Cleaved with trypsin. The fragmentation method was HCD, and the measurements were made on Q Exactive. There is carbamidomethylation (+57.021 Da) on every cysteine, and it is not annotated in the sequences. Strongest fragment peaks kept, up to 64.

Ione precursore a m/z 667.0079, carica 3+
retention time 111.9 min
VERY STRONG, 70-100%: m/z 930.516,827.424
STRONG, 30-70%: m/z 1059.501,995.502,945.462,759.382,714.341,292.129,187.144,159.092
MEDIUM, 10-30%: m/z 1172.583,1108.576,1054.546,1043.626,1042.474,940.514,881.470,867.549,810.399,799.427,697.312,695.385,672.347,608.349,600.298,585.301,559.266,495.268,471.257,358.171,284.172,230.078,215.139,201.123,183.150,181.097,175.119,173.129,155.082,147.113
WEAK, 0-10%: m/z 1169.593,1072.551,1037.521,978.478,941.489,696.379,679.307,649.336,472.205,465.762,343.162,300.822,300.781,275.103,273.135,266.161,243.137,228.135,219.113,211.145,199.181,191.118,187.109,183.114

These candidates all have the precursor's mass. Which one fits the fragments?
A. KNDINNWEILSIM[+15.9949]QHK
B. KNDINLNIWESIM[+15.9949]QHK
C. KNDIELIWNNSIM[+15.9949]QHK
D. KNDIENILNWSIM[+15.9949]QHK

D, that is, KNDIENILNWSIM[+15.9949]QHK.

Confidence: 0.99
Interpreted peaks:
- b7, 827.424
- b6, 714.341
- y6, 759.382
- imm(W), 159.092
- y8, 1059.501
- y7, 945.462
- y8-CH4SO, 995.502
- b6-NH3, 697.312
- y6-CH4SO, 695.385
- y5, 672.347
- b9, 1054.546
- b8, 940.514
- y2, 284.172
- b7-NH3, 810.399
- b5, 600.298
- y4, 559.266
- internal SI, 201.123
- y9, 1172.583
- y8-NH3, 1042.474
- y4-CH4SO, 495.268
- internal SI-CO, 173.129
- y1, 147.113
- y5-CH4SO, 608.349
- internal ND, 230.078
- b4, 471.257
- b3, 358.171
- a7, 799.427
- internal NI, 228.135
- b9-NH3, 1037.521
- internal NDI, 343.162
- y2-H2O, 266.161
- internal NDIE, 472.205
- internal SI-H2O, 183.114